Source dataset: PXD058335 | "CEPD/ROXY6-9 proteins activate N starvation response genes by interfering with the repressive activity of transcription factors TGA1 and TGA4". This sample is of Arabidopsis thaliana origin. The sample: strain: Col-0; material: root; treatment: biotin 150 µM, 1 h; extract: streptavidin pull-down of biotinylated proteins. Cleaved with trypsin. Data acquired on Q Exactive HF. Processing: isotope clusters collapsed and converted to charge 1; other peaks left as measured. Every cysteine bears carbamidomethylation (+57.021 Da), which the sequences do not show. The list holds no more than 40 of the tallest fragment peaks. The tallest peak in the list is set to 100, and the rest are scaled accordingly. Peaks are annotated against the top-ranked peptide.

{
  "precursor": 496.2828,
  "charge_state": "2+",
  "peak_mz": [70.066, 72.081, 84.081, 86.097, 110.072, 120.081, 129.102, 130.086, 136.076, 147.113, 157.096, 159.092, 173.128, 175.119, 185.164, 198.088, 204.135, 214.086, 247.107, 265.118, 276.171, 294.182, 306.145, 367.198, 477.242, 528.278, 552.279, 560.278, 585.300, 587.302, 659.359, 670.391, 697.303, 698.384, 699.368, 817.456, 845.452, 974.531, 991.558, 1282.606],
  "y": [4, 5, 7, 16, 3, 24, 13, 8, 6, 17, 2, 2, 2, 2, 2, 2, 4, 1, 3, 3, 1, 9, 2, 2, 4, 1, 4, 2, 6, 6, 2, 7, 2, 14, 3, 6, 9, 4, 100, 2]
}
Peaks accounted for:
ion	m/z
y1	147.113
y2	294.182
b4	528.278
b5	585.300
b6	698.384
b7	845.452
y1-H2O	129.102
y1-NH3	130.086
y2-H2O	276.171
a6	670.391
a7	817.456
precursor	991.558
imm. K-NH3	84.081
imm. L/I	86.097
imm. F	120.081
Suggested sequence: RLEEGLFK [confident, 99%]
Modified residues: none
Chemical formula: C45H74N12O13
Theoretical neutral mass: 990.5498 Da
Cleavages seen: 4 of 7
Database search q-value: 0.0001
Residues whose order the peaks leave open: R1-E4